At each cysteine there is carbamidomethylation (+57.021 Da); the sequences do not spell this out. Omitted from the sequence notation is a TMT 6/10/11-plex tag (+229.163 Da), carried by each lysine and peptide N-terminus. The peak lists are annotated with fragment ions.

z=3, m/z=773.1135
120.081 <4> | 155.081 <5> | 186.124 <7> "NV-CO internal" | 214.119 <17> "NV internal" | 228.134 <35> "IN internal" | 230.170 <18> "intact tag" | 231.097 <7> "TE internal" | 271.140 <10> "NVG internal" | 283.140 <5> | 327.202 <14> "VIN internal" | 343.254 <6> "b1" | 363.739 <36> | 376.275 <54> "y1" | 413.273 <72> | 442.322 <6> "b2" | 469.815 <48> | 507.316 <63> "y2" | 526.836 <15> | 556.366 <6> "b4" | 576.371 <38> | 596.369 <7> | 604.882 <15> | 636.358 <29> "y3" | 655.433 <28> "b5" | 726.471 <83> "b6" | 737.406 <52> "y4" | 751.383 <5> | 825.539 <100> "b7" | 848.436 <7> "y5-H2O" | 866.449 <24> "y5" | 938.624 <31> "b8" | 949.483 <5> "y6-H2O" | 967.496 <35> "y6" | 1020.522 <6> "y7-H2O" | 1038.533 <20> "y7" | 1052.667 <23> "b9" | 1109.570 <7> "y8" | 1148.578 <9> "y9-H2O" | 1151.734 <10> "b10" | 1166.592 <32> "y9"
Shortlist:
- IVGGVAVINVGAATETEMK 0.99
Modifications: only the fixed ones; Mass error: +2.5 ppm; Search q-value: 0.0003; From protein: Chaperonin GroEL (groL, A0A6P1ZMB9)

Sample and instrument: Organism: Oceanidesulfovibrio marinus. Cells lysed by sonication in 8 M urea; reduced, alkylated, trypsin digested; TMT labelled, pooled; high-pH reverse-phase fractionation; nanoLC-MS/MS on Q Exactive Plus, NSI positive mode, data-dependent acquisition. Sample details: run type: fraction series; strain: CS1; material: cells. The proteins had been digested by trypsin. The spectra come from Q Exactive Plus, and fragmentation was by HCD.